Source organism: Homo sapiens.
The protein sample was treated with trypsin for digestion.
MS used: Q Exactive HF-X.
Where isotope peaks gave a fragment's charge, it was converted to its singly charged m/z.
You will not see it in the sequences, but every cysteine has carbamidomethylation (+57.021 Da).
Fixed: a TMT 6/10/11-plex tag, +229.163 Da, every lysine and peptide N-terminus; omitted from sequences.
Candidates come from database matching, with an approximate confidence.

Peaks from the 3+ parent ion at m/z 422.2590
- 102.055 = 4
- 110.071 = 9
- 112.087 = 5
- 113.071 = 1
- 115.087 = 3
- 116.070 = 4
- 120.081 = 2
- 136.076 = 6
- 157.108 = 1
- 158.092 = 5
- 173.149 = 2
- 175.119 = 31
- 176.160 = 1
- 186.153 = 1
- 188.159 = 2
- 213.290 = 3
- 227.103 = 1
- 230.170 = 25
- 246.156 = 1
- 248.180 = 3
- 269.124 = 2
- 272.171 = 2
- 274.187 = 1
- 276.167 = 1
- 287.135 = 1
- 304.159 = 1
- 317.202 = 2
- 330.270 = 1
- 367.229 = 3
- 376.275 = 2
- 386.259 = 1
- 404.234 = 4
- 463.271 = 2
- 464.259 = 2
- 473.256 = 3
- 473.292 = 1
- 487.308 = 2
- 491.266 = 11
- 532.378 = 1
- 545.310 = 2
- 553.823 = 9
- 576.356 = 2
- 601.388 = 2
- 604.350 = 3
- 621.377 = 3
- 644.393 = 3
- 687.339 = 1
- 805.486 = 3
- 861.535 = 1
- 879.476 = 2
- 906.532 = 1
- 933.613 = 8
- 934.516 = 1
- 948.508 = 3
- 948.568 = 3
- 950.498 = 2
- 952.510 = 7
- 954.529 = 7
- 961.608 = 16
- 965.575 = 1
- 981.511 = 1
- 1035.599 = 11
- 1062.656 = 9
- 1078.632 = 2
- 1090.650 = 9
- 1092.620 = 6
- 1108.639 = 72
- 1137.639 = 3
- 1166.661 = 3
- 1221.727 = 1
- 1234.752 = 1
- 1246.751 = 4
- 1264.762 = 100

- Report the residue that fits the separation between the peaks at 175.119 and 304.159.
  It works out to 129.040, which fits glutamate (E) (residue mass 129.043).

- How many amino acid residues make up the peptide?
  7 residues.

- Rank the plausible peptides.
  SSSLKER, 0.99

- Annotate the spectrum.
  175.119 y1, 304.159 y2, 861.535 y5, 948.568 y6, 317.202 b1, 404.234 b2, 491.266 b3, 604.350 b4, 961.608 b5, 1090.650 b6, 157.108 y1-H2O, 158.092 y1-NH3, 287.135 y2-NH3, 644.393 y3-NH3, 473.256 b3-H2O, 463.271 a3, 576.356 a4, 933.613 a5, 1062.656 a6, 1264.762 precursor, 102.055 immonium E, 112.087 immonium R-NH3, 230.170 cleaved tag

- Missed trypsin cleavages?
  The number of missed sites is 1: after K5.

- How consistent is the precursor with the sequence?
  Compared with the calculated m/z (422.2590), the error amounts to -0.1 ppm.

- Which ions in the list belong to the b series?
  b1, b2, b3, b4, b5 and b6.

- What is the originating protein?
  LIM domain and actin-binding protein 1 (LIMA1, Q9UHB6), residues 581 to 587.